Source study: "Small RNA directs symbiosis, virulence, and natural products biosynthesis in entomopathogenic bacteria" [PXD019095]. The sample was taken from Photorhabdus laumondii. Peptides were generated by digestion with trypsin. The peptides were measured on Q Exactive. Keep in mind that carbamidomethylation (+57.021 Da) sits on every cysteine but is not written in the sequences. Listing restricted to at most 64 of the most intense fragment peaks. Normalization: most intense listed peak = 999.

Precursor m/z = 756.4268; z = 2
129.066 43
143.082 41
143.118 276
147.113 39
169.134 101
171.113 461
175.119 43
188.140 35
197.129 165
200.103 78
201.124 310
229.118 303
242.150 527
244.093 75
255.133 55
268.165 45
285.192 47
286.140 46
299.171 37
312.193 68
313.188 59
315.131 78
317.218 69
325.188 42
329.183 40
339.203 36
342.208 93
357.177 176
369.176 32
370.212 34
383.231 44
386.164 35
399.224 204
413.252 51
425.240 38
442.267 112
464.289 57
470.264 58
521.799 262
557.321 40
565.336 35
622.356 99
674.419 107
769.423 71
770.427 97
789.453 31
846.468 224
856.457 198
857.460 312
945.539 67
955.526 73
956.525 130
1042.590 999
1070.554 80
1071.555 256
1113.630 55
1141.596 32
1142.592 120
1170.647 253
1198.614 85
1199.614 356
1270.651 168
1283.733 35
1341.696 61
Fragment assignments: 175.119 -> y1+ +R, 674.419 -> y6+, 789.453 -> y7+ +D, 846.468 -> y8+ +G, 945.539 -> y9+ +V, 1042.590 -> y10+ +P, 521.799 -> y10++, 1113.630 -> y11+ +A, 557.321 -> y11++, 1170.647 -> y12+ +G, 1283.733 -> y13+ +L, 229.118 -> b2+ +DI, 399.224 -> b4+ +LG, 470.264 -> b5+ +A, 201.124 -> a2+, 442.267 -> a5+, 268.165 -> int(APV), 325.188 -> int(GAPV), 339.203 -> int(LGAP), 369.176 -> int(PVGD)
Top candidate: DILGAPVGDTLTLAR (prob. 99%)
Molecular formula: C66H114N18O22
Calculated monoisotopic mass: 1510.8355 Da
Precursor error: +2.3 ppm
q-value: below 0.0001
Probable co-eluting peptide: GLAAGADVSFGTFGLK (2+, m/z 755.90): 147.113 -> y1+, 171.113 -> b2+, 242.150 -> b3+, 313.188 -> b4+, 317.218 -> y3+, 370.212 -> b5+, 464.289 -> y4+, 565.336 -> y5+, 622.356 -> y6+, 769.423 -> y7+, 856.457 -> y8+, 955.526 -> y9+, 1070.554 -> y10+, 1141.596 -> y11+, 1198.614 -> y12+